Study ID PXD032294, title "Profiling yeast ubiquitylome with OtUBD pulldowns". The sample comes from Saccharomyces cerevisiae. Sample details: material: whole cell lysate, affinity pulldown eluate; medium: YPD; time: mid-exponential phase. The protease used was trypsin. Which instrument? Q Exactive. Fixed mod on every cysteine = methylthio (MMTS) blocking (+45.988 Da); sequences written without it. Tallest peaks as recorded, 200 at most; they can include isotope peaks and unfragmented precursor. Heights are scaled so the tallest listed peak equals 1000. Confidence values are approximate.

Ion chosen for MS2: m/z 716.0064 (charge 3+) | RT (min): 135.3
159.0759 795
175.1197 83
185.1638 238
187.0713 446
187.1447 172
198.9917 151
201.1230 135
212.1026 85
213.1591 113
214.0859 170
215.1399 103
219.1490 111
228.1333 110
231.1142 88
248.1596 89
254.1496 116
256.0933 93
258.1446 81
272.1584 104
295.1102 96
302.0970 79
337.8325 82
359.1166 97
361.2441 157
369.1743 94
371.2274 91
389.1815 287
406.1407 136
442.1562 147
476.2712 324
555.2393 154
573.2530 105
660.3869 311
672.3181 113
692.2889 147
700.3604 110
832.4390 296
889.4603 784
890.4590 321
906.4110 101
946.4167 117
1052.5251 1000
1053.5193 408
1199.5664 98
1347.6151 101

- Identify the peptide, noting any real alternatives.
  DADGTLVQFM(+15.99)YGGDAIDITK, probability 99%

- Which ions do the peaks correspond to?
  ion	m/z
a2	159.0759
int(LV-CO)	185.1638
b2	187.0713
int(TL-CO)	187.1447
int(LV)	213.1591
int(TL)	215.1399
int(VQ)	228.1333
y2	248.1596
int(GTL-H2O)	254.1496
int(GTL)	272.1584
int(FM(+15.99))	295.1102
b3	302.0970
b4	359.1166
y3	361.2441
int(GTLV)	371.2274
b5-H2O	442.1562
y4	476.2712
b6-H2O	555.2393
b6	573.2530
y6	660.3869
b7	672.3181
y8	832.4390
y9	889.4603
y9 isotope	890.4590
y10	1052.5251
y10 isotope	1053.5193
y11	1199.5664